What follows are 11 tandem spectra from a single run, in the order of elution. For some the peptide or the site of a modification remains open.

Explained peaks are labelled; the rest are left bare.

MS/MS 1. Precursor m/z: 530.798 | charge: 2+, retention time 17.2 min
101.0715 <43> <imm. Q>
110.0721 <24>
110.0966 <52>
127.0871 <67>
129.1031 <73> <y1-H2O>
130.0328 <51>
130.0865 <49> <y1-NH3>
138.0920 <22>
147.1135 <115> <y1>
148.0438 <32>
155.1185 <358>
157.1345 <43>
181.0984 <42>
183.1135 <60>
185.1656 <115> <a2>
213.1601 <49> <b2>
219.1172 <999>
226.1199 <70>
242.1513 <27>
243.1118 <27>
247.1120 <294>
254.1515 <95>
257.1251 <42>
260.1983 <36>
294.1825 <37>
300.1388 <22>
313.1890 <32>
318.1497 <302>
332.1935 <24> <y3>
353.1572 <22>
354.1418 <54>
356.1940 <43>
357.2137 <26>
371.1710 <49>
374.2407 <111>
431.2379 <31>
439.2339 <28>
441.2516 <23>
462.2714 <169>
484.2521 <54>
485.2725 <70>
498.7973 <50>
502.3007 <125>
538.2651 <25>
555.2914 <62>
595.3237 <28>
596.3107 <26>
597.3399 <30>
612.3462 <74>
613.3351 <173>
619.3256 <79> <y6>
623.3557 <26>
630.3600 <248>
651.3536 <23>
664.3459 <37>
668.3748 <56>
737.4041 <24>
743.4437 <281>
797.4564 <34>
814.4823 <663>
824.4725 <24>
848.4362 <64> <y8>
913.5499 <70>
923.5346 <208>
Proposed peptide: LVTQGMVQGK
P(correct): 90%
Elemental formula: C45H81N13O14S; Monoisotopic mass: 1059.5747 Da; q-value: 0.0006; Source protein: Leucine--tRNA ligase, mitochondrial (NAM2, P11325); Observed mass: 1059.581 Da

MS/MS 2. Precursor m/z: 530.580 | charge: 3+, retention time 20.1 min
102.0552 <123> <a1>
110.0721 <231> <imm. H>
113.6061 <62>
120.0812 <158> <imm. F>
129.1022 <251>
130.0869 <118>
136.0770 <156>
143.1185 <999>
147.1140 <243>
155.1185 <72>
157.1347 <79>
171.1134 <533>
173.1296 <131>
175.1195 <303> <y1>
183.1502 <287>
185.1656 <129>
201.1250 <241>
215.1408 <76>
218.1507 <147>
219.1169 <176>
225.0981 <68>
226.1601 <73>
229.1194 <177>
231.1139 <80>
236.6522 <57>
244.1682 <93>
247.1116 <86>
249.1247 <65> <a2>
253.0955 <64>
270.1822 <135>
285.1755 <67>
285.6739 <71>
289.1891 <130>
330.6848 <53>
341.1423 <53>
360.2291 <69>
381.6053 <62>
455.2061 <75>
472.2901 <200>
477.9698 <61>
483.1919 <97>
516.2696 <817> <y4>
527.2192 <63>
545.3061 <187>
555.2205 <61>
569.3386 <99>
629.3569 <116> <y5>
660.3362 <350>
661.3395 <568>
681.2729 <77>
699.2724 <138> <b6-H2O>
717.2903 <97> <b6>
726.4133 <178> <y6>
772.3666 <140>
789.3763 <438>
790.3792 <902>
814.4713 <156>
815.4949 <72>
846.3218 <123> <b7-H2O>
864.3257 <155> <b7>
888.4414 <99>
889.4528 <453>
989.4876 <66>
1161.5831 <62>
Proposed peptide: EFSHESM(ox)PIGFHR
P(correct): 90%
Elemental formula: C70H100N20O21S; Monoisotopic mass: 1588.7093 Da; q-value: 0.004; Source protein: Glutamyl-tRNA(Gln) amidotransferase subunit A, mitochondrial (HER2, Q03557); Observed mass: 1588.718 Da

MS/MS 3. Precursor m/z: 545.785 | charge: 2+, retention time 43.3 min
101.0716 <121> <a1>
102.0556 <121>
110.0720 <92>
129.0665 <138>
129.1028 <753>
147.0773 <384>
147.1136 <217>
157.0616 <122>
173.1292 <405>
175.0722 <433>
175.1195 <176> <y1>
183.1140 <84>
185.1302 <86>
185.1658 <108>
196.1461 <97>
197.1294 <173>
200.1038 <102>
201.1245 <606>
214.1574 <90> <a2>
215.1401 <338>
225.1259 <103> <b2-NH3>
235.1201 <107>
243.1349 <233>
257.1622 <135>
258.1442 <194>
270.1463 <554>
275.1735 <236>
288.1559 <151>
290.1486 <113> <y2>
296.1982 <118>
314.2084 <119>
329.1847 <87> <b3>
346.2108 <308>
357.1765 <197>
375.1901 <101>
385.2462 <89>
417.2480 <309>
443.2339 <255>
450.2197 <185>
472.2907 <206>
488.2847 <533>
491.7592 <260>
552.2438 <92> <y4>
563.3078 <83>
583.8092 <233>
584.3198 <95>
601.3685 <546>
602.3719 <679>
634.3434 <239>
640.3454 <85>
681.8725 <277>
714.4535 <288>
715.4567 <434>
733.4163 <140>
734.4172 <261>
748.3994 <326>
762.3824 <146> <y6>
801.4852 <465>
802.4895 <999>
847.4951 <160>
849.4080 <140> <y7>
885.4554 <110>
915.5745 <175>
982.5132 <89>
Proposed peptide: QLSPIFDDR
P(correct): 90%
Elemental formula: C48H75N13O16; Monoisotopic mass: 1089.5455 Da; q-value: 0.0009; Source protein: DNA-directed RNA polymerase, mitochondrial (RPO41, P13433); Observed mass: 1089.555 Da
Another precursor seems to contribute: ELIVAITSDK (2+, m/z 544.82): 147.1136 y1; 243.1349 b2; 450.2197 y4; 563.3078 y5; 634.3434 y6; 733.4163 y7

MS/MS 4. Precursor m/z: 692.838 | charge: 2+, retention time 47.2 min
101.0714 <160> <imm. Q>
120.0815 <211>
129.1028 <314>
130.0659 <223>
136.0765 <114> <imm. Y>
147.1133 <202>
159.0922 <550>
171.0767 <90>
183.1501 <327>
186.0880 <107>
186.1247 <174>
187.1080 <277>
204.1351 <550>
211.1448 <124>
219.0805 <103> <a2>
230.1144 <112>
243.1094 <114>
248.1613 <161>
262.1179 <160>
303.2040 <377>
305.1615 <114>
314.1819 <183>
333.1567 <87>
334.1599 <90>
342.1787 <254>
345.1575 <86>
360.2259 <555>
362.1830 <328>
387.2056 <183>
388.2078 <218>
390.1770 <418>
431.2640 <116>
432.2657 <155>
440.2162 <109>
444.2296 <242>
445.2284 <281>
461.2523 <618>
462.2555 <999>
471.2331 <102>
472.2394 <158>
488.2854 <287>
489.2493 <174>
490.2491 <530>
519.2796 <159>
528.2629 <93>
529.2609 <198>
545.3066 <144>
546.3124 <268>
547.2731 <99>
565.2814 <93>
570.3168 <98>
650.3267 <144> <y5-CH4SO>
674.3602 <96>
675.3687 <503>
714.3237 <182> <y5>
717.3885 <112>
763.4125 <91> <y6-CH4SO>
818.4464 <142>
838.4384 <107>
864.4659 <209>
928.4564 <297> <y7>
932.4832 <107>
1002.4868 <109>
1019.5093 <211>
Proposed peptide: DMPITIYQM(ox)TR
P(correct): 60%
Lower-ranked matches: something else (prob. 40%)
Observed mass: 1383.661 Da

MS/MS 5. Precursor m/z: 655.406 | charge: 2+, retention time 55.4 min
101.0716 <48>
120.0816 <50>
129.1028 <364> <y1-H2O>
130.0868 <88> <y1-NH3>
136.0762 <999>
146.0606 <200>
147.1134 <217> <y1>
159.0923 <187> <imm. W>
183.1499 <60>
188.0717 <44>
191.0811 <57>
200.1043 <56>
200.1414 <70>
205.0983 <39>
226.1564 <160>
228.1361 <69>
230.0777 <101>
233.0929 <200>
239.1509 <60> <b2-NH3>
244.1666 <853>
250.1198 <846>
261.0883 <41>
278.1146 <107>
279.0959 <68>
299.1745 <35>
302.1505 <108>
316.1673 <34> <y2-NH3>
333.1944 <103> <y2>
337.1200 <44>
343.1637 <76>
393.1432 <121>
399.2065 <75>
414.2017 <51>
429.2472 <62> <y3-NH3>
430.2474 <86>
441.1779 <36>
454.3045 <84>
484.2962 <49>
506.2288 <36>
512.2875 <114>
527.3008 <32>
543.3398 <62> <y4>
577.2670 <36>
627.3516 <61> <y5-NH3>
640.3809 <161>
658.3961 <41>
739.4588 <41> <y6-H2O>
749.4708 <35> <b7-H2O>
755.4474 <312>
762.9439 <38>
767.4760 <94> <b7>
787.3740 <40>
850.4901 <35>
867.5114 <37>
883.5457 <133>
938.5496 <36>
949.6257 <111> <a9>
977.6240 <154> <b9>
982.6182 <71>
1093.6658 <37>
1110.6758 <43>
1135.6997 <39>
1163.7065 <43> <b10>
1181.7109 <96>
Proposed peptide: VRPSLLTPLWK
P(correct): 90%
Elemental formula: C63H104N16O14; Monoisotopic mass: 1308.7918 Da; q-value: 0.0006; Source protein: 5-demethoxyubiquinone hydroxylase, mitochondrial (CAT5, P41735); Observed mass: 1308.797 Da
Another precursor seems to contribute: NYYDNLAQVKPGFPIPK (3+, m/z 655.35): 244.1666 y2; 278.1146 b2; 441.1779 b3; 454.3045 y4; 658.3961 y6; 755.4474 y7; 883.5457 y8; 982.6182 y9; 1110.6758 y10; 1181.7109 y11

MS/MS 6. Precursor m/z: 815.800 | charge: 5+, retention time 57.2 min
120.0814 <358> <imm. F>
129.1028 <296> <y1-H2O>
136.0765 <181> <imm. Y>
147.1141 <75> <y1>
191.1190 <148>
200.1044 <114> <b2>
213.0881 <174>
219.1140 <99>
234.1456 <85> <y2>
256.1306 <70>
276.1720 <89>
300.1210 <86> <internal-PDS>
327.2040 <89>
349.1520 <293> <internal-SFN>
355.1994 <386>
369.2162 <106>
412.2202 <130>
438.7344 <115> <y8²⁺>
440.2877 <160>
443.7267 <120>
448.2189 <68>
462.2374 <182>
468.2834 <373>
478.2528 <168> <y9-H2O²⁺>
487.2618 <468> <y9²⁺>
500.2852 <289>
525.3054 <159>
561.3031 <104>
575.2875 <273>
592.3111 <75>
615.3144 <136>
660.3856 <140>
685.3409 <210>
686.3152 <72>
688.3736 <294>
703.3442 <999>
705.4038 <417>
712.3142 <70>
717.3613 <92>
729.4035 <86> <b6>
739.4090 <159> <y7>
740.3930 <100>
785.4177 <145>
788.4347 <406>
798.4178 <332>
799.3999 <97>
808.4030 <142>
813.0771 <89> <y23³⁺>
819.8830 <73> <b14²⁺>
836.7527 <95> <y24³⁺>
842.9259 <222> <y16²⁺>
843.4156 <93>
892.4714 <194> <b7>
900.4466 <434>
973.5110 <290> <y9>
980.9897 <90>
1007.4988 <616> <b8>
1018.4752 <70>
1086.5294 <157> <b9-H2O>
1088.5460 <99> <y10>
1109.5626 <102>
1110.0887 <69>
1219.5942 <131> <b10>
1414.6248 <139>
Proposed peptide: AQIRPYYDPDSFNAGYSAVFKPDEGVVDPHGYTIASK
P(correct): 90%
Elemental formula: C186H268N46O58; Monoisotopic mass: 4073.9436 Da; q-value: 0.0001; Source protein: Mitochondrial fusion and transport protein UGO1 (UGO1, Q03327); Observed mass: 4073.964 Da

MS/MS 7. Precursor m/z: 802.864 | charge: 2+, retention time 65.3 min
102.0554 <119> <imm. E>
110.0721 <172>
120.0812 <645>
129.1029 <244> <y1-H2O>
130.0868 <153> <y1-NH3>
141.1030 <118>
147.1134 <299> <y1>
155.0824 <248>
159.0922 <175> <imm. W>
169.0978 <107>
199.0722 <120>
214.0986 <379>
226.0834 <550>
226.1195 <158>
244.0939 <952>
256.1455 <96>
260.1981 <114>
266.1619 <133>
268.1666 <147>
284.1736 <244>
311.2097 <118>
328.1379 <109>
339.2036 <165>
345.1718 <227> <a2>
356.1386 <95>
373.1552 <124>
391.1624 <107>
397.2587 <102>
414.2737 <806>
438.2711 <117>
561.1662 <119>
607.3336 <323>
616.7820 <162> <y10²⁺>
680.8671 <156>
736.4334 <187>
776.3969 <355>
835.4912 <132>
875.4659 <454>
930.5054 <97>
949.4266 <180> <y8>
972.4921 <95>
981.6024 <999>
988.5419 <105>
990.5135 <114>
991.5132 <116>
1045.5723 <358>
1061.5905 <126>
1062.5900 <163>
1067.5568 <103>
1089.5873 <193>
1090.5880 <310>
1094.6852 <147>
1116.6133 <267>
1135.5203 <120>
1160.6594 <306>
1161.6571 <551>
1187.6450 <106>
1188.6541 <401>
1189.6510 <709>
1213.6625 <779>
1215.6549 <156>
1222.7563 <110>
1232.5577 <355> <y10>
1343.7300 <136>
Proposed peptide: WWPWSNQTEDQK
P(correct): 90%
Elemental formula: C74H97N19O22; Monoisotopic mass: 1603.7056 Da; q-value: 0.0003; Source protein: Cytochrome c oxidase assembly protein COX20, mitochondrial (COX20, Q04935); Observed mass: 1603.713 Da

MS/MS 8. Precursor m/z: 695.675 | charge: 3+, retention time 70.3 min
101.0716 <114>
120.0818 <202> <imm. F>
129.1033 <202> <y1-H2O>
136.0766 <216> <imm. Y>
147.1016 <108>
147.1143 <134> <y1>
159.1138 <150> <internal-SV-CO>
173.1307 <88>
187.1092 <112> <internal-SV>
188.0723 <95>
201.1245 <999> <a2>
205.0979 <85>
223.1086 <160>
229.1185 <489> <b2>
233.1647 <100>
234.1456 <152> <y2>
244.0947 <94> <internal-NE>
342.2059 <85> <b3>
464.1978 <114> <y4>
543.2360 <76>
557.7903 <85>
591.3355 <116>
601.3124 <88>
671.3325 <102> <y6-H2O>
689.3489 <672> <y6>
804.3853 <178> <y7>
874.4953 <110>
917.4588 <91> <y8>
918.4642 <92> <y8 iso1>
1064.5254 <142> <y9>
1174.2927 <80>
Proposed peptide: DLLSVSYNEFIDPKDDSK
P(correct): 99%
Elemental formula: C92H141N21O34; Monoisotopic mass: 2083.9950 Da; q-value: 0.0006; Source protein: Probable oxidoreductase AIM17 (AIM17, P23180); Observed mass: 2084.003 Da

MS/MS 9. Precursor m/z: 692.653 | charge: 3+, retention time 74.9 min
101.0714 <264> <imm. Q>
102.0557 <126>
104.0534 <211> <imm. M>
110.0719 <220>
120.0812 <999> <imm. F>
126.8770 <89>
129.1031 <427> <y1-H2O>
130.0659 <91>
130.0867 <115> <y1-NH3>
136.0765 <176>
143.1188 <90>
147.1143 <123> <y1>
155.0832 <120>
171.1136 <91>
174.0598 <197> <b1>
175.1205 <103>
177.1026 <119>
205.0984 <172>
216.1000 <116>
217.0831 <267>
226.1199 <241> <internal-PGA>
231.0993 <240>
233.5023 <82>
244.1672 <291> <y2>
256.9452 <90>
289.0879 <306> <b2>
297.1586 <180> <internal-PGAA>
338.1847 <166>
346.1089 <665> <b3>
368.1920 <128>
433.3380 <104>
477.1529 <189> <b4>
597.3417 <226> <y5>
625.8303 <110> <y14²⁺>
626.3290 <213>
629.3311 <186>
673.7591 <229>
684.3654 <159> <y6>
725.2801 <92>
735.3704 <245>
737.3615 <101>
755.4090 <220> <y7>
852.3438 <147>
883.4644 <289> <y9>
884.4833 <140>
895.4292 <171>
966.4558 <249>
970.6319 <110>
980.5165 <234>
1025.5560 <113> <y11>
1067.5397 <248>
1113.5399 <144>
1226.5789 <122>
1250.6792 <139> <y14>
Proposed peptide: (ac)-MDGMFAMPGAAAGAASPQQPK
P(correct): 99%
Elemental formula: C88H138N24O28S3; Monoisotopic mass: 2074.9275 Da; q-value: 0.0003; Source protein: Mitochondrial import receptor subunit TOM6 (TOM6, P33448); Observed mass: 2074.937 Da

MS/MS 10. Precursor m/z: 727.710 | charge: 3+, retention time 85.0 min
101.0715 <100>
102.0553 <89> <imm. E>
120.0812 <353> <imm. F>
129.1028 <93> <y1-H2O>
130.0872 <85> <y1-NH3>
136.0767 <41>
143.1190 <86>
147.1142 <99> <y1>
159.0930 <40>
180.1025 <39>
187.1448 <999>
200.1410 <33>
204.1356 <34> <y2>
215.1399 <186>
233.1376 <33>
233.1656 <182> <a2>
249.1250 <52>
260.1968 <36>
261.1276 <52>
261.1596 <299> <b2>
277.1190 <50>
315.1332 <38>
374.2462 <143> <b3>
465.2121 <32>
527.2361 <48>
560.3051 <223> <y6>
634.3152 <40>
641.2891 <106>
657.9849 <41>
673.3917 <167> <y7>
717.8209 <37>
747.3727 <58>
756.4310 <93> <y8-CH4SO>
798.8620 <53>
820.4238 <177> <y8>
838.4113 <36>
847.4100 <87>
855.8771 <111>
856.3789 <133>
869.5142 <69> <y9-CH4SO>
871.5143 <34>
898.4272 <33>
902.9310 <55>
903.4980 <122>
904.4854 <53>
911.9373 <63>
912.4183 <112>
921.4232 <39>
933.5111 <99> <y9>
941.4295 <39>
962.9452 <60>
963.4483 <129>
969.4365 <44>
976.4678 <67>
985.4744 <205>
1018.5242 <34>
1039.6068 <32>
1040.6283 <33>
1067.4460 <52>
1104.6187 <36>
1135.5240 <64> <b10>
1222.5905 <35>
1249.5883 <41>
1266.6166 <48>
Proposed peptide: LFLEDETTEGIIM(ox)LGEIGGK
P(correct): 90%
Elemental formula: C96H157N21O34S; Monoisotopic mass: 2180.0923 Da; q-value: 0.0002; Source protein: Succinate--CoA ligase [ADP-forming] subunit alpha, mitochondrial (LSC1, P53598); Observed mass: 2180.108 Da

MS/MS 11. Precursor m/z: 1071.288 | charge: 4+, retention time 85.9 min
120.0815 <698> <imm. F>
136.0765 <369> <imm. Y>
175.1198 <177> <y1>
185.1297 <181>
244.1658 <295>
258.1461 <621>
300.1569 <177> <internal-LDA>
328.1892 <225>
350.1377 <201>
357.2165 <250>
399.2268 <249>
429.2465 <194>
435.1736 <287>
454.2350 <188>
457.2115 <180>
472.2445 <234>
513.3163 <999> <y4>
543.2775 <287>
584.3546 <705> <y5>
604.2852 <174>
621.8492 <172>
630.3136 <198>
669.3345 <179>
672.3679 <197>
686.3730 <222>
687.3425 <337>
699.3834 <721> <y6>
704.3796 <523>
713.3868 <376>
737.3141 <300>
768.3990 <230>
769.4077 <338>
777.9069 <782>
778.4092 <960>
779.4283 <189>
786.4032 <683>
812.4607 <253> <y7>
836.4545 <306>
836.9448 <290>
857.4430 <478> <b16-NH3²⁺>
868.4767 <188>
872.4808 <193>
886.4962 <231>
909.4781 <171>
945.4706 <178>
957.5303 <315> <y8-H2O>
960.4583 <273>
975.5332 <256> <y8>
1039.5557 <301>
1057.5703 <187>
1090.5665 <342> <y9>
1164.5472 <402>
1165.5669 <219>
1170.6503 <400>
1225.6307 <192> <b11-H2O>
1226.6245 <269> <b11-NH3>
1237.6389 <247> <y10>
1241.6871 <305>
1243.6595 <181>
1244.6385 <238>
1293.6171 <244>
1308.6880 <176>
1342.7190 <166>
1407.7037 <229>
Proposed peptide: TNHLITVESTFPSFGVGAEIVAQVMESEAFDYLDAPIQR
P(correct): 60%
Lower-ranked matches: something else (prob. 40%)
Observed mass: 4281.123 Da

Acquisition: The sample derives from Saccharomyces cerevisiae. The protein sample was treated with trypsin for digestion. MS/MS fragmentation: HCD.